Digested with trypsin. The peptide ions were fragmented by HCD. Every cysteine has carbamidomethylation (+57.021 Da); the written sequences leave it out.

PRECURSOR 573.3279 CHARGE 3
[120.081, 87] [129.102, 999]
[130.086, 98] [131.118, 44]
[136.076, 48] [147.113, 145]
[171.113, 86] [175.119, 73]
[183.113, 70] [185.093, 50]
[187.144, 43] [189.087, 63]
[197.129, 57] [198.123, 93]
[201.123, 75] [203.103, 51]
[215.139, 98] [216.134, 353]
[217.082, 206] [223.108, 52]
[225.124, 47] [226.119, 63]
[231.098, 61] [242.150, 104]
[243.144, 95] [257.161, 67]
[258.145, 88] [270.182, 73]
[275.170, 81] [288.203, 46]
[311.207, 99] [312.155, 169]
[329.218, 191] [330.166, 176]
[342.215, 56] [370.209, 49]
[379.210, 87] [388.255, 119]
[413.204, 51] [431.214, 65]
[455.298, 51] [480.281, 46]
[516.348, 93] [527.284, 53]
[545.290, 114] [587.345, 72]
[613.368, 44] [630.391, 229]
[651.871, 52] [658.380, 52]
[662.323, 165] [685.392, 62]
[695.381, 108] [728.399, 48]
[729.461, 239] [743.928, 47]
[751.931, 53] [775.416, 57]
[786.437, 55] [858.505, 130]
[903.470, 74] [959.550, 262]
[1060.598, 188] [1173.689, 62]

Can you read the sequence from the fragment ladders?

Precursor record: m/z 573.3279 | charge 3+ | neutral mass 1716.962 Da.

The y ions, taken from the C-terminus, build up from water plus a proton (19.018):
y1 147.113: +128.095 = K
y2 275.170: +128.057 = Q
y3 388.255: +113.085 = L/I
y4 516.348: +128.093 = K
y5 630.391: +114.043 = N
y6 729.461: +99.070 = V
y7 858.505: +129.044 = E
y8 959.550: +101.045 = T
y9 1060.598: +101.048 = T
y10 1173.689: +113.091 = L/I
Subtract the last y ion from the whole peptide (MH+): 544.28 = a gap, not read here

b series, read from the N-terminus, starting from a proton (1.007):
b2 216.134: +215.127 = possibly K + S (order not shown)
b3 329.218: +113.084 = L/I
b5 545.290: +216.072 = possibly D + T, or E + S (order not shown)
b6 658.380: +113.090 = L/I

What the steps support is (215.127 Da)L(216.072 Da)LTTEVNKLQK; they leave the rest open. I and L are not distinguished.

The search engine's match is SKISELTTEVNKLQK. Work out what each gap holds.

SK weighs 215.127, for the gap of 215.127.
SE weighs 216.075, for the gap of 216.072.
The whole peptide comes to 1716.962 Da, against 1716.962 measured.

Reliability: confident, 99%
Annotated peaks: {"129.102": "y1-H2O", "216.134": "b2", "959.550": "y8", "729.461": "y6", "630.391": "y5", "217.082": "int SE", "329.218": "b3", "1060.598": "y9", "330.166": "int ISE", "312.155": "int ISE-H2O", "147.113": "y1", "858.505": "y7", "388.255": "y3", "545.290": "b5", "695.381": "y12++", "242.150": "int LQ", "311.207": "b3-H2O", "215.139": "int LT", "130.086": "y1-NH3", "243.144": "int NK", "198.123": "b2-H2O", "516.348": "y4", "258.145": "y2-NH3", "275.170": "y2", "201.123": "int IS", "587.345": "y10++", "183.113": "int IS-H2O", "257.161": "y2-H2O", "431.214": "int SELT", "189.087": "int SE-CO", "1173.689": "y10", "231.098": "int TE", "197.129": "int LT-H2O", "342.215": "int VNK", "786.437": "b14++", "751.931": "y13++", "527.284": "b5-H2O", "651.871": "y11++", "658.380": "b6", "455.298": "int VNKL", "203.103": "int TT", "185.093": "int TT-H2O", "480.281": "y8++", "613.368": "y5-NH3", "187.144": "int LT-CO"}